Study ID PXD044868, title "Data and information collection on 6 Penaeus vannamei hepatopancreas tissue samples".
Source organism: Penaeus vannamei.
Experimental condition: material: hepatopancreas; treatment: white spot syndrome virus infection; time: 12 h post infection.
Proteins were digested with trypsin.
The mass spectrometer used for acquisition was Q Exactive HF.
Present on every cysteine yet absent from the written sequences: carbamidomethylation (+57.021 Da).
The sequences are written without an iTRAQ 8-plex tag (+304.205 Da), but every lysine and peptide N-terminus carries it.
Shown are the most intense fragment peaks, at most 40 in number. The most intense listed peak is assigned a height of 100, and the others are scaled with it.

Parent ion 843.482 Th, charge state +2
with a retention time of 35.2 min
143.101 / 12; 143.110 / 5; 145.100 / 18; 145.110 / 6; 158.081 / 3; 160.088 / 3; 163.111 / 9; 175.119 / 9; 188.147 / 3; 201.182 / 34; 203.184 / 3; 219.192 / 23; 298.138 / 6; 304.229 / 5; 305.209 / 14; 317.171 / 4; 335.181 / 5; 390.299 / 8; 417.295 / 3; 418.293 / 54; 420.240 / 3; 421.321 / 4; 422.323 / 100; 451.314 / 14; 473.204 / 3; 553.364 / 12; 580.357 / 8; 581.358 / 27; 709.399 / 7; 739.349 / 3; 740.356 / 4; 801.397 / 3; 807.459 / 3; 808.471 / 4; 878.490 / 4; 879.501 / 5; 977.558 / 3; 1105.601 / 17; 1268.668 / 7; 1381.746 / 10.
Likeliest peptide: LYPEAVEEK [99%]
Modified residues: only the fixed ones
Elemental formula: C63[13C]14H124N16[15N]2O23
Backbone bonds with an ion: 7 of 8
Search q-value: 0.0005
From protein: Putative HIG1 domain family member 1C-like isoform X2 (C7M84_005759, A0A423TGW4)
Neutral mass: 1684.949 Da
Order not shown by the fragments: P3-E4
Annotation:
451.314	y1
580.357	y2
709.399	y3
808.471	y4
879.501	y5
1105.601	y7
1268.668	y8
418.293	b1
581.358	b2
807.459	b4
878.490	b5
977.558	b6
390.299	a1
553.364	a2
298.138	internal PEA
305.209	intact tag